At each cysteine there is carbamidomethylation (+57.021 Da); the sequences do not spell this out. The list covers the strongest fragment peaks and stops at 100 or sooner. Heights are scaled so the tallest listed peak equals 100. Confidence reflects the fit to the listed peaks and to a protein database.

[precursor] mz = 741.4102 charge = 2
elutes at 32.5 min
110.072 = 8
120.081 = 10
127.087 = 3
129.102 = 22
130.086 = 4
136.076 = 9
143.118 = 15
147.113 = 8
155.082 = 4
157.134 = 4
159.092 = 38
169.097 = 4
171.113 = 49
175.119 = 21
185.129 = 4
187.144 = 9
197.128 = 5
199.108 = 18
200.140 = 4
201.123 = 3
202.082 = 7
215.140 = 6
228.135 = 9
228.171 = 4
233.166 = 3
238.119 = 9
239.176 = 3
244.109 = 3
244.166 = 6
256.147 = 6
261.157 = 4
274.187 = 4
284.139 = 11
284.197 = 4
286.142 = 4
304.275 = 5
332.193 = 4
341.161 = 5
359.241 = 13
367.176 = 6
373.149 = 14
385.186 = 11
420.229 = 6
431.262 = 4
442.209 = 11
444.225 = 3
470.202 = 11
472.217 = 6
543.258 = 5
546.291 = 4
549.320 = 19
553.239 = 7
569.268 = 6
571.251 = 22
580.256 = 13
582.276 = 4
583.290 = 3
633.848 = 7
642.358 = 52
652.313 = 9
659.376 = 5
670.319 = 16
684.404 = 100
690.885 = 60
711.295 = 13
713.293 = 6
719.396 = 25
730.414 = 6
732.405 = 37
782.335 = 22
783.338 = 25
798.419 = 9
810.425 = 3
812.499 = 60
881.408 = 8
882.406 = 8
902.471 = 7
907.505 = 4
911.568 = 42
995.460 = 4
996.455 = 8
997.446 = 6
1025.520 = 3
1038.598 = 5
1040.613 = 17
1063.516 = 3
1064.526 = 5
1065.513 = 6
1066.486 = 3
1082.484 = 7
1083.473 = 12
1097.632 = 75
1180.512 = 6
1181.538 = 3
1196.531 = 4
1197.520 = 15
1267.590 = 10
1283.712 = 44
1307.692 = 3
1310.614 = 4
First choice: TPWGEVKPVEAIR, 99%
Molecular formula: C68H108N18O19 | Explained intensity: 65% | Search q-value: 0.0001 | Neutral mass: 1480.806 Da | Residues the ladder does not order: P8-E10, A11-I12
Peaks accounted for: y1 = 175.119, y3 = 359.241, y6 = 684.404, y7 = 812.499, y8 = 911.568, y9 = 1040.613, y10 = 1097.632, y10++ = 549.320, y11 = 1283.712, y11++ = 642.358, y12++ = 690.885, b2 = 199.108, b3 = 385.186, b4 = 442.209, b5 = 571.251, b6 = 670.319, b7 = 798.419, b12 = 1307.692, y11-NH3++ = 633.848, b3-H2O = 367.176, b5-H2O = 553.239, b6-H2O = 652.313, a2 = 171.113, a5 = 543.258, precursor-H2O++ = 732.405, internal AI-CO = 157.134, internal AI = 185.129, internal PV = 197.128, internal VK = 228.171, internal WG = 244.109, internal PW = 284.139, internal GEV = 286.142, internal PWG = 341.161, internal WGE = 373.149, internal PWGE = 470.202, internal WGEV = 472.217, internal PWGEV = 569.268, imm W = 159.092
Probably mixed in: VALNSNVAMCCIK (2+), giving y1 = 147.113, b3 = 284.197, y3 = 420.229, y4 = 580.256, y5 = 711.295, y6 = 782.335, y7 = 881.408, y9 = 1082.484

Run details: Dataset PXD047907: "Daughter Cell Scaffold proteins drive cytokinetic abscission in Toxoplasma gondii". The biological material was derived from Toxoplasma gondii GT1. Experimental condition: material: tachyzoites. The digest was prepared with trypsin. Spectra were acquired on Q Exactive.